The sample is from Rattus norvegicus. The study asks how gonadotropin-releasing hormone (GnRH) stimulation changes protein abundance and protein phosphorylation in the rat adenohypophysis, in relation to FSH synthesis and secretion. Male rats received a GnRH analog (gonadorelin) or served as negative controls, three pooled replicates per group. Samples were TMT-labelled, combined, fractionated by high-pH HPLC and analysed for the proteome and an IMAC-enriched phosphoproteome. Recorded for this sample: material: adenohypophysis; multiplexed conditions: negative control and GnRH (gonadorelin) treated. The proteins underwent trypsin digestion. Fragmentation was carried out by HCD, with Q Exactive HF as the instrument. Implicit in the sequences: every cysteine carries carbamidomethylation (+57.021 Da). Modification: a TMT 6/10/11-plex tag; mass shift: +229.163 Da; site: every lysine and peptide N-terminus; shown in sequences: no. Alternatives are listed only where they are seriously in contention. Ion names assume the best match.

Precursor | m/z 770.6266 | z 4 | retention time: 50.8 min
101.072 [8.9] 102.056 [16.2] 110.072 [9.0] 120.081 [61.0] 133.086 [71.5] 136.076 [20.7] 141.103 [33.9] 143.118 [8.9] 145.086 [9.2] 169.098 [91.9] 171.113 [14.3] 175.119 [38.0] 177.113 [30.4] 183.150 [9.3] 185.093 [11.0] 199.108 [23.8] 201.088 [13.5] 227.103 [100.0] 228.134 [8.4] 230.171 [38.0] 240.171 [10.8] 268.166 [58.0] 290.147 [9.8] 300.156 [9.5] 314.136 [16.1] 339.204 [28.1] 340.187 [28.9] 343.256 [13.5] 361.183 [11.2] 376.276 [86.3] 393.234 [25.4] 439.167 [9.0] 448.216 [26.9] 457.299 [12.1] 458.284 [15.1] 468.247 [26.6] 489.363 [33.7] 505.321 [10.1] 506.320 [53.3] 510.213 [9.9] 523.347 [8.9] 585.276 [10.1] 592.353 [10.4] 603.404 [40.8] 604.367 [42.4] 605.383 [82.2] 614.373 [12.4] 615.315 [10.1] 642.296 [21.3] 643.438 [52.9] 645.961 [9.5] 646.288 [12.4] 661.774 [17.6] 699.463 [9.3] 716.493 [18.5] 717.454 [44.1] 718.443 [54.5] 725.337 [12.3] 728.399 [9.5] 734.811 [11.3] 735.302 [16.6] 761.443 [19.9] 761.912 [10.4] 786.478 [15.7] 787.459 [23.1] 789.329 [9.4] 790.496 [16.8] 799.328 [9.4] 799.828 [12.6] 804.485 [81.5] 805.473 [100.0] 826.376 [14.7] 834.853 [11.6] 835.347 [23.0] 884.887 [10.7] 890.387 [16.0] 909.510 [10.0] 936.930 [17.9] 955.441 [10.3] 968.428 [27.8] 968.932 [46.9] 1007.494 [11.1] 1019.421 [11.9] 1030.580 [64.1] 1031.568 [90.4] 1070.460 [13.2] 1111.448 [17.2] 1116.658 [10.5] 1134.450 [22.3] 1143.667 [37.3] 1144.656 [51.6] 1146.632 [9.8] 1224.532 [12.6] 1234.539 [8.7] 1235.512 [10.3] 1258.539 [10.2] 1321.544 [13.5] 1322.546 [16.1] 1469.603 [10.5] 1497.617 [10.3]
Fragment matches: imm. E = 102.056, imm. H = 110.072, imm. F = 120.081, y1 = 175.119, whole tag = 230.171, int(PAV) = 268.166, y2 = 290.147, int(VAE) = 300.156, int(SPE) = 314.136, int(PAVA) = 339.204, int(PEL) = 340.187, b1 = 343.256, y3 = 361.183, y4 = 448.216, b2 = 457.299, int(PAVAE) = 468.247, y9²⁺ = 510.213, y5 = 585.276, b3 = 604.367, int(PAVAEF) = 615.315, y6 = 642.296, y18³⁺ = 646.288, y12²⁺ = 661.774, b4 = 717.454, y7-CH4SO = 725.337, y13²⁺ = 735.302, b5-H2O = 786.478, b5-NH3 = 787.459, y7 = 789.329, y14²⁺ = 799.828, b5 = 804.485, y15²⁺ = 835.347, y16²⁺ = 884.887, y8 = 890.387, y18-CH4SO²⁺ = 936.930, y18²⁺ = 968.932, y9 = 1019.421, b7 = 1030.580, y10-CH4SO = 1070.460, y10 = 1134.450, b8 = 1143.667, y11 = 1235.512, y12-CH4SO = 1258.539, y12 = 1322.546, y13 = 1469.603
Suggested sequence: LNFLSPELPAVAEFSTN(+0.98)ETM(+15.99)GHSADR - 0.99
Chemical formula: C131[13C]4H208N33[15N]O46S; Calculated mass: 3078.4807 Da; Error: -1.1 ppm; Intensity explained: 41%; Bond coverage: 23 of 25; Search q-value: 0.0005; Protein: Trifunctional enzyme subunit beta, mitochondrial (Hadhb, Q60587); Measured neutral mass: 3078.477 Da